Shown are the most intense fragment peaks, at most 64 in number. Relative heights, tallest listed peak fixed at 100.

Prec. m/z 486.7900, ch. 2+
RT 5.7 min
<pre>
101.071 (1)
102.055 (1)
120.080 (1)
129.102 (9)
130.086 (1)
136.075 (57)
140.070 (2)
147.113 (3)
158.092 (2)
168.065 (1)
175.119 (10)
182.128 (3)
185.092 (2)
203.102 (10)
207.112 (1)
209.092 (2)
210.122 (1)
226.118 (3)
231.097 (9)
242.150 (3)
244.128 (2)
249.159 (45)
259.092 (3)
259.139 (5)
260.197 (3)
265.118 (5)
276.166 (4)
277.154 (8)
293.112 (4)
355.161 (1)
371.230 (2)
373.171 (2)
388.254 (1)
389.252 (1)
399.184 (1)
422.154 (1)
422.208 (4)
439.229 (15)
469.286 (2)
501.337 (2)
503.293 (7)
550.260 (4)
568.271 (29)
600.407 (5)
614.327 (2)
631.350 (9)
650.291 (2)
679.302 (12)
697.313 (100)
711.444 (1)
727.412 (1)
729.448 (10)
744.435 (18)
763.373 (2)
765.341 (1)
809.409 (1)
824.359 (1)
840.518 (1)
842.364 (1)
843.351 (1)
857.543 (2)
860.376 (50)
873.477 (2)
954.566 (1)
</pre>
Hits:
1. DKEVIQLK, highly likely, 90%
Calculated mass: 971.5651 Da | Share of listed intensity explained: 10% | Measured neutral mass: 971.565 Da
Fragment annotation: Q immonium (101.071), E immonium (102.055), y1-H2O+ (129.102), y1-NH3+ (130.086), y1+ (147.113), b2-H2O+ (226.118), b2+ (244.128), y2+ (260.197), b3-H2O+ (355.161), y3-NH3+ (371.230), b3+ (373.171), y3+ (388.254), y4+ (501.337), y5+ (600.407), y6-H2O+ (711.444), y6+ (729.448), y7-NH3+ (840.518), y7+ (857.543)
Likely also present: TELQNTLR (2+, m/z 487.77): y1+ (175.119), b2+ (231.097), y3+ (389.252), y4+ (503.293), y5+ (631.350), y6+ (744.435), y7+ (873.477)

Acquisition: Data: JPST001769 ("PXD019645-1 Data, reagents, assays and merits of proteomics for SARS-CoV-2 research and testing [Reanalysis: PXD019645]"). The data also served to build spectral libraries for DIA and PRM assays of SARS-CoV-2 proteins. Digestion of the proteins employed trypsin. Note that the instrument was Orbitrap Fusion Lumos.